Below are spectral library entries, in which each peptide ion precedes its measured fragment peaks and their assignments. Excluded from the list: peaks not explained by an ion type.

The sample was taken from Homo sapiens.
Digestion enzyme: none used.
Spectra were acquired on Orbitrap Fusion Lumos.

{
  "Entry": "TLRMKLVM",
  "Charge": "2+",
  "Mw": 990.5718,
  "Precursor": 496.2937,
  "moz": [991.578,814.533,842.527,743.459,725.448,630.375,715.463,249.126,150.058,485.258,187.144,215.139,777.448,502.280,760.417],
  "rel_int": [100,48,46,34,20,16,11,8,6,5,4,2,2,1,1],
  "ion": ["parent","a7","b7","b6","b6-H2O","b5","a6","y2","y1","b4-NH3","a2","b2","y6","b4","y6-NH3"]
}
Confidence in the match: near certain

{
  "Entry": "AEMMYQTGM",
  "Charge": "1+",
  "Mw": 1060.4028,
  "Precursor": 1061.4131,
  "moz": [332.127,201.087,292.129,136.076,263.088,267.116,418.174,207.080,295.110,104.053,463.167,230.113,212.103,150.058,423.168,235.093,393.176,426.151,261.090,173.092,308.127,375.165,435.172,582.221,374.119,598.235,392.129,436.185,159.076,581.240,304.132,626.230],
  "rel_int": [100,61,38,30,21,19,19,15,13,13,12,12,11,10,10,10,9,9,9,8,8,7,7,5,5,5,4,4,4,4,4,4],
  "ion": ["b3","b2","int YQ","imm(Y)","int MM","int MY-CO","y4-H2O","y2","int MY","imm(M)","b4","int QT","int QT-H2O","y1","int MYQ","int MM-CO","int YQT","int MMY","int EM","a2","y3","int YQT-H2O","a4","y5-NH3","int EMM-H2O","a5","int EMM","y4","int TG","y5-H2O","a3","b5"]
}
Confidence in the match: near certain

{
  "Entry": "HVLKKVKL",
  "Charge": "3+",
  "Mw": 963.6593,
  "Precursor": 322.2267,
  "moz": [110.071,209.139,237.134,332.207,260.196,132.102,487.360,228.170,350.217,606.405,615.454,359.265,833.565,242.186,257.196,356.265,705.477,469.350,235.669,316.551,687.464],
  "rel_int": [100,100,90,83,34,29,24,21,18,18,17,15,14,14,13,13,10,9,9,8,6],
  "ion": ["imm(H)","a2","b2","b3-H2O","y2","y1","y4","int KV","b3","b5","y5","y3","b7","y2-H2O","int KK","int KKV","b6","y4-H2O","y4-NH3^2","parent-NH3^3","b6-H2O"]
}
Confidence in the match: near certain

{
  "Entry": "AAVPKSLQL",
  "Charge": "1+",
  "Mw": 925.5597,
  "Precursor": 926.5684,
  "moz": [685.423,226.155,554.328,426.270,667.413,313.187,536.318,242.149,537.302,649.402,784.490,668.395,329.182,639.418,260.160,588.369,526.333,197.128,795.474,325.223,339.201,295.176,412.254,201.123,311.206,570.355,442.267,373.240,460.277,115.087,101.071],
  "rel_int": [100,83,43,23,23,16,14,13,12,9,9,9,8,8,8,7,6,5,4,3,3,3,2,2,2,2,2,2,2,2,1],
  "ion": ["y6","int PK","b6","int PKSL","b7","int PKS","b6-H2O","b3","b6-NH3","b7-H2O","y7","y6-NH3","int SLQ","a7","y2","y5","a6","int VP","b8","int VPK","b4","int PKS-H2O","int VPKS","int SL","a4","y5-H2O","y4-H2O","y3","y4","a2","imm(Q)"]
}
Confidence in the match: very likely

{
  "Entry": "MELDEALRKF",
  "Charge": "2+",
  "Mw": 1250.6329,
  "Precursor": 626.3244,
  "moz": [1251.636,991.554,878.471,261.090,1120.596,763.444,233.095,634.401,1102.583,1086.552,563.364,958.463,489.200,374.173,450.281,104.053],
  "rel_int": [100,30,15,12,11,8,5,5,3,3,3,2,2,2,1,1],
  "ion": ["parent","y8","y7","b2","y9","y6","a2","y5","y9-H2O","b9","y4","b8","b4","b3","y3","imm(M)"]
}
Confidence in the match: near certain